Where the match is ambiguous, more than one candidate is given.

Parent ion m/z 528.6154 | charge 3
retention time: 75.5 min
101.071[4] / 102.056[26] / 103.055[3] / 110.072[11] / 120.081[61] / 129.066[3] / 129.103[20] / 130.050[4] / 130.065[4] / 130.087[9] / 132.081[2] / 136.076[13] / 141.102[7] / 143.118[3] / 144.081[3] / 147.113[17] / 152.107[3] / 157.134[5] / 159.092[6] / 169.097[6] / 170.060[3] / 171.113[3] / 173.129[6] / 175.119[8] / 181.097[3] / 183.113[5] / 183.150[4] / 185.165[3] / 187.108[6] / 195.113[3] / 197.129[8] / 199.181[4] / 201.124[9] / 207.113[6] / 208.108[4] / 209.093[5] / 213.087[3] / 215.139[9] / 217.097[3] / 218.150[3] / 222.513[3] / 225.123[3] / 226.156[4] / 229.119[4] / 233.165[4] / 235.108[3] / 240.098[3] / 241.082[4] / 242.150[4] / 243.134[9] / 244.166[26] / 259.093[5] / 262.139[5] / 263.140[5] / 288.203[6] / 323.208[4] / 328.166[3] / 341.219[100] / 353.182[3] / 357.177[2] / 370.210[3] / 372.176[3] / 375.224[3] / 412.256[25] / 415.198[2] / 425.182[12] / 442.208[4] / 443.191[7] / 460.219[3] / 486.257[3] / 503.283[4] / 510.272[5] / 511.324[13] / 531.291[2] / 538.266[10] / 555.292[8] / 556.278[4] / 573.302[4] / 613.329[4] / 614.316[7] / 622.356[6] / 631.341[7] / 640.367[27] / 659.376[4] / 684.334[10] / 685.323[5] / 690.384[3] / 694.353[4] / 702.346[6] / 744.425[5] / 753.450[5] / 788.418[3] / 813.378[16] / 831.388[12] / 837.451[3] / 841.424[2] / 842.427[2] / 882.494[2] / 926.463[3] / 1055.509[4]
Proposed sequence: QPFSIEEIEVAPPK
ID confidence: 99%
Alternative assignments: none in contention
Calculated mass: 1582.8243 Da
Source protein: All-trans-retinol dehydrogenase [NAD(+)] ADH7 (ADH7, P40394)
Species: Homo sapiens
Explained peaks:
101.071	a1
102.056	immonium E
120.081	immonium F
129.103	y1-H2O
130.087	y1-NH3
141.102	internal-AP-CO
147.113	y1
169.097	internal-AP
171.113	y3++
173.129	internal-SI-CO
183.113	internal-SI-H2O
195.113	internal-PP
201.124	internal-SI
207.113	internal-FS-CO
208.108	b2-H2O
209.093	b2-NH3
215.139	internal-IE-CO
217.097	internal-FS-H2O
225.123	internal-IE-H2O
226.156	y2-H2O
229.119	internal-EV
235.108	internal-FS
241.082	internal-EE-H2O
243.134	internal-IE
244.166	y2
259.093	internal-EE
323.208	y3-H2O
341.219	y3
372.176	internal-IEE
412.256	y4
442.208	b4-H2O
443.191	b4-NH3
460.219	b4
511.324	y5
555.292	b5-H2O
556.278	b5-NH3
573.302	b5
622.356	y6-H2O
640.367	y6
684.334	b6-H2O
685.323	b6-NH3
702.346	b6
753.450	y7
813.378	b7-H2O
831.388	b7
882.494	y8
926.463	b8-H2O
1055.509	b9-H2O

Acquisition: The sample was prepared from Homo sapiens. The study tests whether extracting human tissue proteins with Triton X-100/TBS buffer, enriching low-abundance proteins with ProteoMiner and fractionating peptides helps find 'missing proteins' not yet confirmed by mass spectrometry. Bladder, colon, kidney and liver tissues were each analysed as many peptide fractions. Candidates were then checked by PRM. Conditions of this sample: material: bladder tissue; method: LC-MS/MS, Q Exactive HF. The sample was digested using trypsin. MS/MS fragmentation: HCD.